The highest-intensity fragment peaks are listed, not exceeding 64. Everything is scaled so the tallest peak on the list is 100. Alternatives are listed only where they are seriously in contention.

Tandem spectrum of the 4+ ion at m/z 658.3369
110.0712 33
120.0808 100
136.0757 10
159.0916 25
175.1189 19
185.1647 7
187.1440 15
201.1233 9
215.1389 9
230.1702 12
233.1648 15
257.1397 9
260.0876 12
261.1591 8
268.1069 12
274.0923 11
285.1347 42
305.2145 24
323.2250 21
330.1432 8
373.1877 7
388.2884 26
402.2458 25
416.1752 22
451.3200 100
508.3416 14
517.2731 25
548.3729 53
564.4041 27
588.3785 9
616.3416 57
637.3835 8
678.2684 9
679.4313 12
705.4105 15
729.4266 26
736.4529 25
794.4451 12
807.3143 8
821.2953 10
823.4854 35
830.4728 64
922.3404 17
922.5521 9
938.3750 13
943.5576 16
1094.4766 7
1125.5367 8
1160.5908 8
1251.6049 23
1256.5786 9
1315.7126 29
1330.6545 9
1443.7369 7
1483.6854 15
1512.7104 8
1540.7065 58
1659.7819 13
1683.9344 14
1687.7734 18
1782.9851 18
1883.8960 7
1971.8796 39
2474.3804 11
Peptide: FHMFDEDEK(tmtpro)GFITIVDVQR
How sure: 99%
Monoisotopic mass: 2629.3171 Da; Mass error: +0.5 ppm; Backbone bonds with an ion: 14 of 18; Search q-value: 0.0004; Source protein: Glycerol-3-phosphate dehydrogenase, mitochondrial (Gpd2, P35571); Residues: 632-650; Species: Rattus norvegicus; Stretches of unproven order: F1-H2, F4-D5, E8-K9, V17-Q18
Peak annotations: 120.0808 Imm-F, 830.4728 y7, 1540.7065 b10, 616.3416 y5, 285.1347 b2, 110.0712 Imm-H, 729.4266 y6, 517.2731 y4, 402.2458 y3, 305.2145 whole tag, 416.1752 b3, 175.1189 y1, 1687.7734 b11, 922.3404 b7, 943.5576 y8, 1483.6854 b9, 187.1440 int(IT-CO), 233.1648 int(FI-CO), 1659.7819 a11, 215.1389 int(IT), 257.1397 a2, 678.2684 b5, 807.3143 b6, 1512.7104 a10, 261.1591 int(FI), 1883.8960 b13-H2O

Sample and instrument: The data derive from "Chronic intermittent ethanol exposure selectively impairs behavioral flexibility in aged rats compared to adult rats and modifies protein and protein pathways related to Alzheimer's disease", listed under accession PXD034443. The origin of the sample is Rattus norvegicus. Conditions of this sample: material: hippocampus; time: young adult (8 weeks old at start); tmt mix: ethanol gavage and water gavage rats; fraction: 21. The digest was prepared with trypsin. Acquisition instrument: Q Exactive HF.